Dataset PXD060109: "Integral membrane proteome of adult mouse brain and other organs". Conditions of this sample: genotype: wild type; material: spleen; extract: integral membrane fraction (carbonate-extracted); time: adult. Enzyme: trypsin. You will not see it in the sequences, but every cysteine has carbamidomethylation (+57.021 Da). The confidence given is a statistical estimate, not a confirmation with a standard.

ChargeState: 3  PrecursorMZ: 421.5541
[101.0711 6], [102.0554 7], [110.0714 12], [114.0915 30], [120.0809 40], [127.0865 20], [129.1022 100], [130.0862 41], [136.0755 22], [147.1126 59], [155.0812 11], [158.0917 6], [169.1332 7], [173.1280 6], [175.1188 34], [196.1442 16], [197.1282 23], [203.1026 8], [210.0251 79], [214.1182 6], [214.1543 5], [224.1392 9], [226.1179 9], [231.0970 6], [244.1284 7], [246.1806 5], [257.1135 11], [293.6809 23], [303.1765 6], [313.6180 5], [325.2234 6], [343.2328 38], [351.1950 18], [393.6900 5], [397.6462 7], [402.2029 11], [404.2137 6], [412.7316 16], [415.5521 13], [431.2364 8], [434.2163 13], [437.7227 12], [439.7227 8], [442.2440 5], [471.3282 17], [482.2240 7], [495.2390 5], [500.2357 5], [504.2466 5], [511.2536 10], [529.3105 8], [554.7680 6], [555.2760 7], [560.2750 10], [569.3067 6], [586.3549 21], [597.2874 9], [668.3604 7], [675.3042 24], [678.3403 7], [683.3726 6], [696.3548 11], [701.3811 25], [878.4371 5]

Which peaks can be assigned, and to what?
175.1188 (y1) | 303.1765 (y2) | 431.2364 (y3) | 560.2750 (y4) | 675.3042 (y5) | 402.2029 (y6^2) | 437.7227 (y7^2) | 511.2536 (y8^2) | 158.0917 (y1-NH3) | 393.6900 (y6-NH3^2) | 224.1392 (b2-H2O) | 442.2440 (b4-H2O) | 101.0711 (a1) | 214.1543 (a2) | 415.5521 (precursor-H2O^3) | 102.0554 (immonium E) | 120.0809 (immonium F)

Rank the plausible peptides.
QLFAKDEQQR (confidence 99%)

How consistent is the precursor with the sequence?
The computed m/z is 421.5544; the error is therefore -0.8 ppm.

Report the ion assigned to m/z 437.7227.
That peak, m/z 437.7227, is y7^2: the last 7 residues (AKDEQQR), charge 2+.

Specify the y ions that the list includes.
y1, y2, y3, y4, y5, y6, y7 and y8.

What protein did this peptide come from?
Complex I assembly factor TIMMDC1, mitochondrial (Timmdc1, Q8BUY5), residues 60 to 69.